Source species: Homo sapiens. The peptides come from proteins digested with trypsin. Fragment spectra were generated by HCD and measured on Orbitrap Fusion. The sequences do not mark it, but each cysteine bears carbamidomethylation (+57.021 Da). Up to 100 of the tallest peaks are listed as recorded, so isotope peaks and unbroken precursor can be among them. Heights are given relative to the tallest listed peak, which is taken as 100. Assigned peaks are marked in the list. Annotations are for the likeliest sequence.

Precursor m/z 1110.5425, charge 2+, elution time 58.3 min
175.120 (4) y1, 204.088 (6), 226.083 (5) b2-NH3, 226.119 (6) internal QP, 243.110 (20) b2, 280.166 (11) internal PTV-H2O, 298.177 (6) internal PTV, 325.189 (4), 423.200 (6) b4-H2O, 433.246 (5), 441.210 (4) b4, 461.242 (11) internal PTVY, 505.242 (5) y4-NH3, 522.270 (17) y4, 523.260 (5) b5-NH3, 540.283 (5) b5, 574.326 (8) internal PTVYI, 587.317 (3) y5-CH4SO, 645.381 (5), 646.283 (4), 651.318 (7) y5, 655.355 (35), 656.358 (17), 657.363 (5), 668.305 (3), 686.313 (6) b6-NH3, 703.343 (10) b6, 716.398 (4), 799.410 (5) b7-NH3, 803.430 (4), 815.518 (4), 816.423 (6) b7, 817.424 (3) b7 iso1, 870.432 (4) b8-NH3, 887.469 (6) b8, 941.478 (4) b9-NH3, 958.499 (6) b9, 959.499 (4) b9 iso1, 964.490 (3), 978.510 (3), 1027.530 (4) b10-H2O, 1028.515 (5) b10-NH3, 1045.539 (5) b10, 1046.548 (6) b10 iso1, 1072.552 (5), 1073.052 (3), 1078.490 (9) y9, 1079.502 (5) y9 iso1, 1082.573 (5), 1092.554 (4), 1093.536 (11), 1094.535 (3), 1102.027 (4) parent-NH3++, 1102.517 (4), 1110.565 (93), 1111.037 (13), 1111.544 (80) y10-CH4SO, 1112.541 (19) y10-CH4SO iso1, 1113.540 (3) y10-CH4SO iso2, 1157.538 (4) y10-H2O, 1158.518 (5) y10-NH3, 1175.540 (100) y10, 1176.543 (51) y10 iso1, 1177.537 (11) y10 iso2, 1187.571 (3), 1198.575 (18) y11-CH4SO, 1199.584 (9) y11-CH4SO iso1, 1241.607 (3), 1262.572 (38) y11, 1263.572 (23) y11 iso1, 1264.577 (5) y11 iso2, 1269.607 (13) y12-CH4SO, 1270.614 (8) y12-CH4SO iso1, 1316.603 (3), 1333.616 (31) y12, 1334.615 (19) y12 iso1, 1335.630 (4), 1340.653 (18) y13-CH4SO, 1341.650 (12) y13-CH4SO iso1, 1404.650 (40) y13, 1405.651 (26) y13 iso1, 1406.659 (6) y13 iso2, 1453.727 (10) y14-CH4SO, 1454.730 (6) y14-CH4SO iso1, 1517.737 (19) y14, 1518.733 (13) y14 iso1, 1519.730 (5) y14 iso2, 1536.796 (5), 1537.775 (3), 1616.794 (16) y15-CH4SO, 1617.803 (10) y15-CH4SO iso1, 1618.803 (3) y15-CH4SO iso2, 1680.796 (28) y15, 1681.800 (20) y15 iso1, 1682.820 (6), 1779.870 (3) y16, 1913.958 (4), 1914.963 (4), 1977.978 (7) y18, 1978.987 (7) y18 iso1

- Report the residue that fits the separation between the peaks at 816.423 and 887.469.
  For a gap of 71.046, the match is alanine (A), with residue mass 71.037.

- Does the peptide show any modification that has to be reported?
  Reportable modification: yes; oxidation on M18.

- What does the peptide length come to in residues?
  Number of residues: 20.

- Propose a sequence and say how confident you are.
  NQPTVYIAASPPNTDELM[Oxidation]SR - 99%

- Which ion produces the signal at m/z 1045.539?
  That peak, m/z 1045.539, is b10: the first 10 residues (NQPTVYIAAS), charge 1+.

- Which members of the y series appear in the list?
  y1, y4, y5, y9, y10, y11, y12, y13, y14, y15, y16 and y18.

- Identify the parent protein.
  TGF-beta-activated kinase 1 and MAP3K7-binding protein 2 (TAB2, Q9NYJ8), residues 363 to 382.

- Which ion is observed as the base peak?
  What appears at m/z 1175.540 is y10, namely the last 10 residues (PPNTDELMSR), charge 1+.